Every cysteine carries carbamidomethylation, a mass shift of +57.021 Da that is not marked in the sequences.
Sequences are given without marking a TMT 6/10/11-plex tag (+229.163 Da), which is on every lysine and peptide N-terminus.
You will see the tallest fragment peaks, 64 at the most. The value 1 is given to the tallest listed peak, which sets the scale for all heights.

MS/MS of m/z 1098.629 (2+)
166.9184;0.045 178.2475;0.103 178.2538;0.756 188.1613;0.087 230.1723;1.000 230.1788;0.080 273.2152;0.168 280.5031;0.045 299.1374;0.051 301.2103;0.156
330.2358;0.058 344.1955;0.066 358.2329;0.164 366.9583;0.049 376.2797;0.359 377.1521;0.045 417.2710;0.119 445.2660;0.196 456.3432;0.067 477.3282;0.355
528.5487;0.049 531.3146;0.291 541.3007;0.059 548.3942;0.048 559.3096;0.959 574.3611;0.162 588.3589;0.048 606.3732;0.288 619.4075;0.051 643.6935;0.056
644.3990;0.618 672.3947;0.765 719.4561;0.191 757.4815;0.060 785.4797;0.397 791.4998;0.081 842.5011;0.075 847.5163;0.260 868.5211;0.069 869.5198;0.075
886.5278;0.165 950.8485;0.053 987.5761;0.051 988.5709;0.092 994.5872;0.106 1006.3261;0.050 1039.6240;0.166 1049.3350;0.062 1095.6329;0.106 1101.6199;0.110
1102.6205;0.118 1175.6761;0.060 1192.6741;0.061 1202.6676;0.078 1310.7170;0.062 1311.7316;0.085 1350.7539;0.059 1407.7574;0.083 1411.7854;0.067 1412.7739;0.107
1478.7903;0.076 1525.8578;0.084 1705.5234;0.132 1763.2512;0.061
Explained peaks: {"y1 +K": 376.2797, "y2 +T": 477.3282, "y3 +E": 606.3732, "y4 +I": 719.4561, "y6 +GA": 847.5163, "y7 +F": 994.5872, "y8 +T": 1095.6329, "y10 +TN": 1310.7170, "y11 +T": 1411.7854, "b1 +A": 301.2103, "b2 +G": 358.2329, "b3 +S": 445.2660, "b4 +N": 559.3096, "b5 +I": 672.3947, "b6 +I": 785.4797, "b7 +T": 886.5278, "b8 +T": 987.5761, "b9 +N": 1101.6199, "b10 +T": 1202.6676, "y3-18": 588.3589, "b4-18": 541.3007, "b7-18": 868.5211, "a1": 273.2152, "a2": 330.2358, "a3": 417.2710, "a4": 531.3146, "a5": 644.3990, "a6": 757.4815, "tag ion": 230.1723, "b7-18 iso1": 869.5198, "b9 iso1": 1102.6205, "y10 iso1": 1311.7316}
Leading candidate: AGSNIITTNTFGAIETK
Posterior probability: 99%
Also possible: n/a
Chemical formula: C91[13C]8H164N22[15N]2O31
Share of listed intensity explained: 71%
Bond coverage: 15 of 16
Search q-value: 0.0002
Protein: Homocysteine S-methyltransferase (Dhaf_0839, B8FX16)
Protein's organism: Desulfitobacterium hafniense
Measured neutral mass: 2195.243 Da

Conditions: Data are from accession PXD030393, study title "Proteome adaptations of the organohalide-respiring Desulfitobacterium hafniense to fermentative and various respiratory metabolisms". The biological source of the sample is Desulfitobacterium hafniense DCB-2. Sample conditions: strain: DCB-2; material: cells; extract: OFF-Gel peptide fraction; fraction: 07. The digestion used trypsin. The fragmentation method was HCD, and the measurements were made on Orbitrap Fusion Lumos.